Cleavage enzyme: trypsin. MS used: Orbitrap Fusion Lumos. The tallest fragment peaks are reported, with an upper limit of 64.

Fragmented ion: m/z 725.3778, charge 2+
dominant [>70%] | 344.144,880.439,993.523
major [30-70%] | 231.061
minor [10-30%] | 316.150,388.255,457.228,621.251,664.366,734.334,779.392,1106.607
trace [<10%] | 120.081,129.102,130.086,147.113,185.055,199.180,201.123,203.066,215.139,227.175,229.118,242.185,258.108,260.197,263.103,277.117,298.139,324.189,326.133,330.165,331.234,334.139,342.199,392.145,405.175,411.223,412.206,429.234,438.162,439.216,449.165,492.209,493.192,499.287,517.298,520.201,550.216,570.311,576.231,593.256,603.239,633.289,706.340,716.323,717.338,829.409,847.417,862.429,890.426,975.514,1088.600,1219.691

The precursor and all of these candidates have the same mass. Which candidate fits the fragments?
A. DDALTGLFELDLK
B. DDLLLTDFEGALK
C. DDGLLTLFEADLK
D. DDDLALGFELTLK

Candidate B: DDLLLTDFEGALK. The matched b and y ions number 4 for A, 15 for B, 4 for C and 4 for D.

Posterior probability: 99%
Fragment assignments: 147.113 -> y(1), 260.197 -> y(2), 331.234 -> y(3), 388.255 -> y(4), 517.298 -> y(5), 664.366 -> y(6), 779.392 -> y(7), 880.439 -> y(8), 993.523 -> y(9), 1106.607 -> y(10), 1219.691 -> y(11), 231.061 -> b(2), 344.144 -> b(3), 457.228 -> b(4), 570.311 -> b(5), 129.102 -> y(1)-H2O, 130.086 -> y(1)-NH3, 242.185 -> y(2)-H2O, 499.287 -> y(5)-H2O, 862.429 -> y(8)-H2O, 975.514 -> y(9)-H2O, 1088.600 -> y(10)-H2O, 326.133 -> b(3)-H2O, 439.216 -> b(4)-H2O, 203.066 -> a(2), 316.150 -> a(3), 429.234 -> a(4), 199.180 -> int(LL-CO), 201.123 -> int(DL-CO), 215.139 -> int(LT), 227.175 -> int(LL), 229.118 -> int(DL), 258.108 -> int(EGA), 263.103 -> int(DF), 277.117 -> int(FE), 330.165 -> int(LTD), 334.139 -> int(FEG), 342.199 -> int(DLL), 392.145 -> int(DFE), 405.175 -> int(FEGA), 449.165 -> int(DFEG), 493.192 -> int(TDFE), 120.081 -> imm F